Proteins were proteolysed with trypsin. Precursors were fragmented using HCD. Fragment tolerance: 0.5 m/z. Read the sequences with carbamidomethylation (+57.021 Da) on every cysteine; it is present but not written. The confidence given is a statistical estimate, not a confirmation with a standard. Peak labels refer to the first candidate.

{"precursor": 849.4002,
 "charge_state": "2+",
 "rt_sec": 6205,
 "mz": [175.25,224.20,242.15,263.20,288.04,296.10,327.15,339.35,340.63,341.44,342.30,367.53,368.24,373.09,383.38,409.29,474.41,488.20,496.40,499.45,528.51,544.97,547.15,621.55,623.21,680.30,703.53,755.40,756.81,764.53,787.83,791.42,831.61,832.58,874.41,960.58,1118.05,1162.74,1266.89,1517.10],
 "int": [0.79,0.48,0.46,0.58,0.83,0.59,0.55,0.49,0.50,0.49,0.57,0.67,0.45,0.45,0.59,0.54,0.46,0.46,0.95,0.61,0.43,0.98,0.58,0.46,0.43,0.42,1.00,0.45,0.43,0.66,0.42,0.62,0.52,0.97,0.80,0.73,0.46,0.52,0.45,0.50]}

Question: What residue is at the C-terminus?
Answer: Arginine, written R.

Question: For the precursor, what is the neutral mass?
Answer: 1696.786 Da, i.e. (m/z − 1.00728) × 2.

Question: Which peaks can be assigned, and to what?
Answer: y1+ at 175.25 | y3+ at 474.41 | y4+ at 621.55 | y7+ at 960.58 | b3+ at 296.10 | b5+ at 496.40

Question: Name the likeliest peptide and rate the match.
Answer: (pyro)-QPSAEELSHDFLWR
Confidence: 98%

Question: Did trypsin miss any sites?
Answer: There are none.